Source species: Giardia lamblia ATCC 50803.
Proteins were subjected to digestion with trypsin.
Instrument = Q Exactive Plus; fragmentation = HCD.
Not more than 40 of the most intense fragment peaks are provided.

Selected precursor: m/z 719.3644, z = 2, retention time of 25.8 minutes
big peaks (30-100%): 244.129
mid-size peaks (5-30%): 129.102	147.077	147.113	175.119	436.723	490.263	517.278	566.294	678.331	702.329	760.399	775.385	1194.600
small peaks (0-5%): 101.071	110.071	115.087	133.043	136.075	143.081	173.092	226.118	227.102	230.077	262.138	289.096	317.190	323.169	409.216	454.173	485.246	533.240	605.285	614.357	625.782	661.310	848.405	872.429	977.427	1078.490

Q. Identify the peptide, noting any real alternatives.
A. NALHNQPPPPQPQ - 99%

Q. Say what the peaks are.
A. y1 (147.077), y2 (244.129), y5 (566.294), y7 (760.399), b6 (678.331), b7 (775.385), b8++ (436.723), b9++ (485.246), b11 (1194.600), y2-H2O (226.118), y2-NH3 (227.102), b6-NH3 (661.310), QPP internal (323.169), PPPPQ internal (517.278), imm(Q) (101.071), imm(H) (110.071)

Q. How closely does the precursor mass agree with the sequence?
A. Against the calculated m/z of 719.3653, the error is -1.3 ppm.

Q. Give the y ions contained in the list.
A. y1, y2, y5 and y7.

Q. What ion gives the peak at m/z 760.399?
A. The identity of the m/z 760.399 peak is y7: the last 7 residues (PPPPQPQ), charge 1+.

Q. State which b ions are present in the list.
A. b6, b7, b8, b9 and b11.